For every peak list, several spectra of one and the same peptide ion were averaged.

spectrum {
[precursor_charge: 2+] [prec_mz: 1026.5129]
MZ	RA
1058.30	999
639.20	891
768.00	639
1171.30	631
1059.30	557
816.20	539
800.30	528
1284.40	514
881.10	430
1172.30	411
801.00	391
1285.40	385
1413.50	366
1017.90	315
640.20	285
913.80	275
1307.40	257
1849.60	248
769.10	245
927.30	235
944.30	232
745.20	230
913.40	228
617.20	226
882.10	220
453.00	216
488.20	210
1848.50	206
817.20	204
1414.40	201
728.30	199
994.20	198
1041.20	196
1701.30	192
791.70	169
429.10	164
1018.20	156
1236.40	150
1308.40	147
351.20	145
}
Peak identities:
351.20,y3
453.00,b4
488.20,y4
617.20,y5
639.20,b5
640.20,b5 M+1
745.20,y6
768.00,b6
769.10,b6 M+1
800.30,y13^2
816.20,y7
817.20,y7 M+1
881.10,b7
882.10,b7 M+1
913.80,y15^2
927.30,y8-NH3
944.30,y8
994.20,b8
1018.20,prec-NH3^2
1041.20,y9-NH3
1058.30,y9
1059.30,y9 M+1
1171.30,y10
1172.30,y10 M+1
1236.40,b10
1284.40,y11
1285.40,y11 M+1
1307.40,b11
1308.40,b11 M+1
1413.50,y12
1414.40,y12 M+1
1848.50,b15
1849.60,b15 M+1
First choice: E[Glu->pyro-Glu]DLIWELLNQAQEHFGK, 99%
Modified residues: cyclisation to pyroglutamate on E1 | Theoretical neutral mass: 2051.0112 Da | Protein: Serotransferrin (TF, P02787) | Organism: Homo sapiens

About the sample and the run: The sample derives from Homo sapiens. Fragmentation was done with CID. Low-resolution MS/MS; allow 0.5 m/z on fragment masses.